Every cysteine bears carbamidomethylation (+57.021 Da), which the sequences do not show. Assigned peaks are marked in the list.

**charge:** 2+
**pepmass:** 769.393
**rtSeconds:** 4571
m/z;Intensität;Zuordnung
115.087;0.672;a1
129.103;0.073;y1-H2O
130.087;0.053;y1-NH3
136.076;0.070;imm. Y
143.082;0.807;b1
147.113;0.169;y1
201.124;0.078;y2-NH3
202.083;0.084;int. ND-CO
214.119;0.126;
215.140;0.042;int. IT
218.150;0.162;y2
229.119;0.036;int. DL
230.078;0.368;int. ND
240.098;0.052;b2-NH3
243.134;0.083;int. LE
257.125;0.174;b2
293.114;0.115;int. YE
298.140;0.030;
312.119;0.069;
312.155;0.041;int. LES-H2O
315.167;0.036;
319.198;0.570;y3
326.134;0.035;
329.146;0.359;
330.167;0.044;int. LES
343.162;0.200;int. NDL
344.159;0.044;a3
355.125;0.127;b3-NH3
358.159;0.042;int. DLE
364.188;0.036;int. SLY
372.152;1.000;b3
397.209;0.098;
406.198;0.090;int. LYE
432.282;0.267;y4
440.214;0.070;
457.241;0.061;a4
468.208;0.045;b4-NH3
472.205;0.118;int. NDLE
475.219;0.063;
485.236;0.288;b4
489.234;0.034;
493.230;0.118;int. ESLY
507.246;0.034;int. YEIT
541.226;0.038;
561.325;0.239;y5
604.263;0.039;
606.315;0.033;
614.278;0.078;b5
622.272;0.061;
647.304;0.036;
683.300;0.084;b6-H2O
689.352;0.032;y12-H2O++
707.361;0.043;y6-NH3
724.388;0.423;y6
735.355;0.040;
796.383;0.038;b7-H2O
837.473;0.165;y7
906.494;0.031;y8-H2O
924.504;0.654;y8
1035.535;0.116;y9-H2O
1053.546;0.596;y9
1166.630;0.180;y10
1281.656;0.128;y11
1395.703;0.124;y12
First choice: [Carbamyl]-VNDLESLYEITAK (prob. 70%); else none of these (prob. 30%)
Precursor neutral mass: 1536.771 Da

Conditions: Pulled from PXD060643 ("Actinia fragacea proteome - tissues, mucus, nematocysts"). Organism of origin: Actinia fragacea. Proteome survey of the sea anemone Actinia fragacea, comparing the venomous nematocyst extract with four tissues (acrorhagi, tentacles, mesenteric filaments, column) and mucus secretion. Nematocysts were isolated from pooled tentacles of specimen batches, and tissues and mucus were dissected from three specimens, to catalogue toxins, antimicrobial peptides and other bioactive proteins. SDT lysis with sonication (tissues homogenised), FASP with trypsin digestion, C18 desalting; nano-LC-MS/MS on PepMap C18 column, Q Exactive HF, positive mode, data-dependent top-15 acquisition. Conditions of this sample: extract: SDT buffer protein extract, trypsin digest. The peptides come from proteins digested with trypsin. Setup: Q Exactive HF, HCD.